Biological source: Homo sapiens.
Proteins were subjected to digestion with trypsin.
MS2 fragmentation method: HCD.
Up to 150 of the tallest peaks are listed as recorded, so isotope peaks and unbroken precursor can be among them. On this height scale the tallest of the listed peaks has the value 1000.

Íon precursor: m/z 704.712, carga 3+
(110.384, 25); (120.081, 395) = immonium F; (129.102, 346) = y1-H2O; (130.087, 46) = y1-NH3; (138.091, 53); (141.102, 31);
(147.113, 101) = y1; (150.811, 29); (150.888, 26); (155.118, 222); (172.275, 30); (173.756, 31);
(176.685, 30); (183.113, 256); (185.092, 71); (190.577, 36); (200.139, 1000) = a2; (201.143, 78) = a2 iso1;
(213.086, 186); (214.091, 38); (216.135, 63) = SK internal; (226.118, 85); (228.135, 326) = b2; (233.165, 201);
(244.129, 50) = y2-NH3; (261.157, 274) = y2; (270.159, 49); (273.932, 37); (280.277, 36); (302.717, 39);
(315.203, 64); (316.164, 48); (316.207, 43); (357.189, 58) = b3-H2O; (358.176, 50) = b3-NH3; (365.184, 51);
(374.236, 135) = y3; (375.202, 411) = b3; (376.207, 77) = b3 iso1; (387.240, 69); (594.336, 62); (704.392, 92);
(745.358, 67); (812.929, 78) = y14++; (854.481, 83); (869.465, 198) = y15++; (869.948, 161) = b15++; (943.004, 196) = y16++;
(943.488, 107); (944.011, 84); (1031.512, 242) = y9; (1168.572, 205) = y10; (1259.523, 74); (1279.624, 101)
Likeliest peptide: NLFLSKLQHGTQQQDLNK
Certainty: highly likely, 90%
Lower-ranked matches: none
Chemical formula: C92H150N28O29 | Monoisotopic mass: 2111.1124 Da | Cleavages seen: 8 of 17 | Species: Homo sapiens | Measured neutral mass: 2111.114 Da | Residues the ladder does not order: N1-L2, S5-Q8, G10-D15